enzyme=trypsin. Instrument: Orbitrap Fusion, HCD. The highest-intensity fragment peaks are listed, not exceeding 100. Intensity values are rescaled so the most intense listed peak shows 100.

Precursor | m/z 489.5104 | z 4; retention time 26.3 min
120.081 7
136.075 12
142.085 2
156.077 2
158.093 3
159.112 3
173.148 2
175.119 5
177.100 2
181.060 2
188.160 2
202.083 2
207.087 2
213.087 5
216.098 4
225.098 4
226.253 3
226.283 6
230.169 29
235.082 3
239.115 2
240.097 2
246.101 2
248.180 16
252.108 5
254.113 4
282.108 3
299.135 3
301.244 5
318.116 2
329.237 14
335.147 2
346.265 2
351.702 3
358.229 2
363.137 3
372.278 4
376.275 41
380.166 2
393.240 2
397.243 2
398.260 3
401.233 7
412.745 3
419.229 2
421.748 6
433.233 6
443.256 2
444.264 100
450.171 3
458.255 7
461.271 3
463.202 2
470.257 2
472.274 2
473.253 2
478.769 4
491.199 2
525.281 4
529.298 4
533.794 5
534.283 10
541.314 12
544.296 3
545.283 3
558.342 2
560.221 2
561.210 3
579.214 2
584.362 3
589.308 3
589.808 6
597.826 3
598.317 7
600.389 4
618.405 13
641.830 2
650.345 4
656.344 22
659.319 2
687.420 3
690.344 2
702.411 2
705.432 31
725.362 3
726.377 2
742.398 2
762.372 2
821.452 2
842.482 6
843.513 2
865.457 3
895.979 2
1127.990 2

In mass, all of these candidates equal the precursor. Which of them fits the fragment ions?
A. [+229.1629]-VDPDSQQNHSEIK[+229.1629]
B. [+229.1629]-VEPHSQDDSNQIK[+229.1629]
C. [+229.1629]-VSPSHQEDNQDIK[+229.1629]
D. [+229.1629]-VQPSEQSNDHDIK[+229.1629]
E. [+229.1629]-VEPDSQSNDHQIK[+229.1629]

Selected: A, [+229.1629]-VDPDSQQNHSEIK[+229.1629].

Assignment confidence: 0.99
Peak labels: 207.09 [int(HS-H2O)] | 213.09 [int(DP)] | 216.10 [int(SQ)] | 225.10 [int(HS)] | 230.17 [cleaved tag] | 252.11 [int(NH)] | 301.24 [a1+] | 329.24 [b1+] | 376.28 [y1+] | 380.17 [int(QNH)] | 412.75 [y5-H2O++] | 421.75 [y5++] | 444.26 [b2+] | 470.26 [y6-NH3++] | 478.77 [y6++] | 533.79 [y7-H2O++] | 534.28 [y7-NH3++] | 541.31 [b3+] | 597.83 [y8-H2O++] | 598.32 [y8-NH3++] | 600.39 [y3-H2O+] | 618.41 [y3+] | 641.83 [y9-NH3++] | 650.35 [y9++] | 656.34 [b4+] | 687.42 [y4-H2O+] | 705.43 [y4+] | 725.36 [b5-H2O+] | 842.48 [y5+]